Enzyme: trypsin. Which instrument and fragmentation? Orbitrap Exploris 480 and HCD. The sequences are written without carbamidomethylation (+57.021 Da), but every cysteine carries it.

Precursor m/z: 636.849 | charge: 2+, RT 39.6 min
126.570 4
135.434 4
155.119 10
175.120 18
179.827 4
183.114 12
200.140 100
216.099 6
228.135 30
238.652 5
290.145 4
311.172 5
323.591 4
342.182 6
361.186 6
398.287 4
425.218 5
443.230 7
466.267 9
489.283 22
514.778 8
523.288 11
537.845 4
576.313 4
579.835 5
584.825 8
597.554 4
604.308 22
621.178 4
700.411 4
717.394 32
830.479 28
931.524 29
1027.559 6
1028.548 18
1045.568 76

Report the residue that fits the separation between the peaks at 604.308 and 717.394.
The match is leucine or isoleucine (L/I): gap 113.086, residue mass 113.084.

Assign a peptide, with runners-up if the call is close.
{"NINTLLDKADR": "99%"}

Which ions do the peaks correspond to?
200.14 a2, 1045.57 y9, 717.39 y6, 228.14 b2, 931.52 y8, 830.48 y7, 489.28 y4, 604.31 y5, 175.12 y1, 1028.55 y9-NH3, 523.29 y9^2, 466.27 y8^2, 514.78 y9-NH3^2, 443.23 b4, 216.10 NT internal, 342.18 b3, 361.19 y3, 1027.56 y9-H2O, 579.84 y10^2, 425.22 b4-H2O, 290.15 y2

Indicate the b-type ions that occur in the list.
b2, b3 and b4.

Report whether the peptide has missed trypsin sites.
Missed sites: 1, after K8.

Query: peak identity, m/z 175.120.
m/z 175.120 is due to y1, that is, the last residue (R), charge 1+.